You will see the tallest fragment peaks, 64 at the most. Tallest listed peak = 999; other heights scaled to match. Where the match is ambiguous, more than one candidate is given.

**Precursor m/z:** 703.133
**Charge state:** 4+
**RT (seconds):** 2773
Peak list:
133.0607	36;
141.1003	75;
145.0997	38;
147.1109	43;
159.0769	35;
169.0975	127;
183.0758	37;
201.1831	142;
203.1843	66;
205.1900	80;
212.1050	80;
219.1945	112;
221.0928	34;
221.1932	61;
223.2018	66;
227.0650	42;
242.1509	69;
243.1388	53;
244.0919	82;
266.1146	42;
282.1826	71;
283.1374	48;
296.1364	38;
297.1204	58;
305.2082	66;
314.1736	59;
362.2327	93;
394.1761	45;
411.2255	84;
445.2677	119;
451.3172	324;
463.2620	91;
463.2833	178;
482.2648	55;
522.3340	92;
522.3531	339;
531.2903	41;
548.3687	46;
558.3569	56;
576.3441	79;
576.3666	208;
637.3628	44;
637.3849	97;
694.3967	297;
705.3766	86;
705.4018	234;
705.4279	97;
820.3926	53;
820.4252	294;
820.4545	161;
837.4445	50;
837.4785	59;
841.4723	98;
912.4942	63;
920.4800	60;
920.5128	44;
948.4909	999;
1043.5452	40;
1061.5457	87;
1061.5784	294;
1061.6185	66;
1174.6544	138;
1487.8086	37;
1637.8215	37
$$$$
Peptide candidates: {"[iTRAQ8plex]-GTLEDQIISANPLLEAFGNAK[iTRAQ8plex]": "low", "[iTRAQ8plex]-GTLEDQIIQANPALEAFGNAK[iTRAQ8plex] as its M+1 isotope": "very low"}
Observed mass: 2808.503 Da
Fragment matches (best match): {"y1+": 451.3172, "y2+": 522.3531, "b1+": 362.2327, "b2+": 463.2833, "b3+": 576.3666, "b4+": 705.4018, "b5+": 820.4252, "b6+": 948.4909, "b7+": 1061.5784, "b8+": 1174.6544, "b2-H2O+": 445.2677, "b3-H2O+": 558.3569, "a3+": 548.3687, "internal SA": 159.0769, "internal QI": 242.1509, "internal DQ": 244.0919, "internal ANP": 283.1374}

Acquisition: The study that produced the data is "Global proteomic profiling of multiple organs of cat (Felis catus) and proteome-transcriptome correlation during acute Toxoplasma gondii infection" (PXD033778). The sample material stems from Felis catus. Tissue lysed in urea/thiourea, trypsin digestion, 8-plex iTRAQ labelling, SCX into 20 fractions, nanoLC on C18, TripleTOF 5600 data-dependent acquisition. Conditions of this sample: time: 7 days post-infection. Enzyme: trypsin. The instrument was TripleTOF 5600.